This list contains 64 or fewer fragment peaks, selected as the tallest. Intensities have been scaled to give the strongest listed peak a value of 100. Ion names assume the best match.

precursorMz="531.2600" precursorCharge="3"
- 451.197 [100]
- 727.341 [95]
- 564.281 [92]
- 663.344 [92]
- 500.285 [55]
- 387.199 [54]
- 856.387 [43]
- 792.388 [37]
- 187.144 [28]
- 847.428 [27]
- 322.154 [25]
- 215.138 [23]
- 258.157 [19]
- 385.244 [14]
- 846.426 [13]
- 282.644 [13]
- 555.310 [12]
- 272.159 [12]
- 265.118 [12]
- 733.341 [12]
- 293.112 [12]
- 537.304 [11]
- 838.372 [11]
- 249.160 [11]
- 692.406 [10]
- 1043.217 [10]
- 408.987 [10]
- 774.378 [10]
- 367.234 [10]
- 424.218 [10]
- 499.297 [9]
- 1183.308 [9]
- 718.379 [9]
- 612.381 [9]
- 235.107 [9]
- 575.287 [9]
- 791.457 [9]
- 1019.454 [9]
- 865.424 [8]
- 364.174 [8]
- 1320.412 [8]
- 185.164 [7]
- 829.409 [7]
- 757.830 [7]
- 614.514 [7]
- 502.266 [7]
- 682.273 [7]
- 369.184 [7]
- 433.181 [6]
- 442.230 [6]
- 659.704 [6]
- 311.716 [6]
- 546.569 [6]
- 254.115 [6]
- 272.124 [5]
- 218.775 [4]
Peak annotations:
322.154 → y2 +M(ox)R
451.197 → y3 +E
564.281 → y4 +L
282.644 → y4 2+
727.341 → y5 +Y
364.174 → y5 2+
856.387 → y6 +E
1019.454 → y7 +Y
385.244 → b4
865.424 → b8
258.157 → y2-CH4SO
387.199 → y3-CH4SO
433.181 → y3-H2O
500.285 → y4-CH4SO
663.344 → y5-CH4SO
792.388 → y6-CH4SO
838.372 → y6-H2O
367.234 → b4-H2O
555.310 → b6-H2O
718.379 → b7-H2O
187.144 → int LT-CO
215.138 → int LT
265.118 → int TY
272.159 → int GLT
293.112 → int YE
Assignment: LGLTSTYEYLEM(ox)R, probability 99%
Calculated monoisotopic mass: 1590.7600 Da
Explained intensity: 74%
Stretches of unproven order: L1-T4, S5-T6, M12-R13

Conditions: This sample is of Homo sapiens origin. The sample: material: cerebrospinal fluid microvesicles. Proteolysis was carried out with trypsin. The fragmentation method was HCD.